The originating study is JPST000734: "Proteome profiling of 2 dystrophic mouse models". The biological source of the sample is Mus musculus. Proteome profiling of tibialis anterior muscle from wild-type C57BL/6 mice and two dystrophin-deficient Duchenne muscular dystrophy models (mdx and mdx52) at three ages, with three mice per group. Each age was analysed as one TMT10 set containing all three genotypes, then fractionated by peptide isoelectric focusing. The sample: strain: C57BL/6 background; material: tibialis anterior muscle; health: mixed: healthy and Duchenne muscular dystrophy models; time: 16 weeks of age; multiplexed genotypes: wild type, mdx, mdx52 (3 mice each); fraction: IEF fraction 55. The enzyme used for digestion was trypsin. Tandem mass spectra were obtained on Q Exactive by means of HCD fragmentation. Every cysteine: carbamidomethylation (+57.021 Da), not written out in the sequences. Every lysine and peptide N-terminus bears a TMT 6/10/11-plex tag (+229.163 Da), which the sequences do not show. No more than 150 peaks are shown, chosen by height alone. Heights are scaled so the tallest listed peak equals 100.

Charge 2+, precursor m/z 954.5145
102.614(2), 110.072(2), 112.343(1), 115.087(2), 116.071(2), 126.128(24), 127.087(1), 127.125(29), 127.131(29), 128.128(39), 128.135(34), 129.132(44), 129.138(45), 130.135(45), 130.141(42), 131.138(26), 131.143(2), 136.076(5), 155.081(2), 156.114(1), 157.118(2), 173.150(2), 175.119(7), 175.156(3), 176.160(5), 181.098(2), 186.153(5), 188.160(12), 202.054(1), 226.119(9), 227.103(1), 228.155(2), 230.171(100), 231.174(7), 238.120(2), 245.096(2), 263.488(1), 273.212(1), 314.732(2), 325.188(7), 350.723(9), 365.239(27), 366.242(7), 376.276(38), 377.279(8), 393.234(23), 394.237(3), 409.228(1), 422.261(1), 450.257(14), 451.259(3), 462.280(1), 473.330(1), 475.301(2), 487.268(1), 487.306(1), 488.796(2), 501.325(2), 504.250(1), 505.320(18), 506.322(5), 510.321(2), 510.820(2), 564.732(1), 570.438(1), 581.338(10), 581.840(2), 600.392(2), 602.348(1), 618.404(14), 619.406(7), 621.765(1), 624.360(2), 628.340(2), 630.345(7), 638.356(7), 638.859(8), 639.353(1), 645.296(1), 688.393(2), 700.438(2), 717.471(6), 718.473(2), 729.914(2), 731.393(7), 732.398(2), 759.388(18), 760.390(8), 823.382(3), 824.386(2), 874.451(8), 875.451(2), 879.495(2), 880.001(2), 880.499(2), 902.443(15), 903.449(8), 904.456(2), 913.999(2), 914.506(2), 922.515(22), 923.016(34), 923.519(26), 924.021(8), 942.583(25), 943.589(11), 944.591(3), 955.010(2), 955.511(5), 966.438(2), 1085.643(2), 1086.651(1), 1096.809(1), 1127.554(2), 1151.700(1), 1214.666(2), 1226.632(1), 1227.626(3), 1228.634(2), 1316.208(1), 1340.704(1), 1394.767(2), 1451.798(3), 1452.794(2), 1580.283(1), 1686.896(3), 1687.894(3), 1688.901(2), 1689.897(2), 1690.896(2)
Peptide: YGPM[Oxidation]EE[Methyl]PQVIEK - 85%; YGP[Oxidation]MEE[Methyl]PQVIEK - 5%
Modifications: oxidation on M4 and methylation on E6
Formula: C80[13C]8H140N16[15N]2O26S
Precursor mass error: +1.5 ppm
Share of listed intensity explained: 81%
Cleavages seen: 8 of 11
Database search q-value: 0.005
Organism: Mus musculus
Residues the ladder does not order: P3-E5, P7-Q8
Interpreted peaks, assuming the first:
cleaved tag: 230.171
reporter ion: 130.135
reporter ion: 129.138
reporter ion: 129.132
reporter ion: 130.141
reporter ion: 128.128
y(1): 376.276
p-CH4SO(2+) 13C: 923.016
reporter ion: 128.135
reporter ion: 127.125
reporter ion: 127.131
a(1): 365.239
p-CH4SO(2+) 13C2: 923.519
reporter ion: 131.138
y(6): 942.583
reporter ion: 126.128
b(1): 393.234
p-CH4SO(2+): 922.515
y(2): 505.320
b(5)-CH4SO: 759.388
b(6)-CH4SO: 902.443
b(2): 450.257
y(3): 618.404
y(6) 13C: 943.589
p-CH4SO(2+) 13C3: 924.021
b(5)-CH4SO 13C: 760.390
y(1) 13C: 377.279
b(6)-CH4SO 13C: 903.449
cleaved tag 13C: 231.174
y(3) 13C: 619.406
int. PQV: 325.188
a(1) 13C: 366.242
b(4)-CH4SO: 630.345
y(4): 717.471
imm Y: 136.076
y(2) 13C: 506.322
y(6) 13C2: 944.591
b(5): 823.382
y(11)-CH4SO: 1451.798
b(1) 13C: 394.237
b(2) 13C: 451.259
y(11)-CH4SO 13C: 1452.794
b(8)-CH4SO: 1127.554
y(10)-CH4SO: 1394.767
y(4)-NH3: 700.438
y(7): 1085.643
reporter ion: 131.143
y(3)-H2O: 600.392
b(5) 13C: 824.386
b(6)-CH4SO 13C2: 904.456
y(4) 13C: 718.473
b(6): 966.438
y(2)-H2O: 487.306
b(9)-CH4SO: 1226.632
y(7) 13C: 1086.651
a(2): 422.261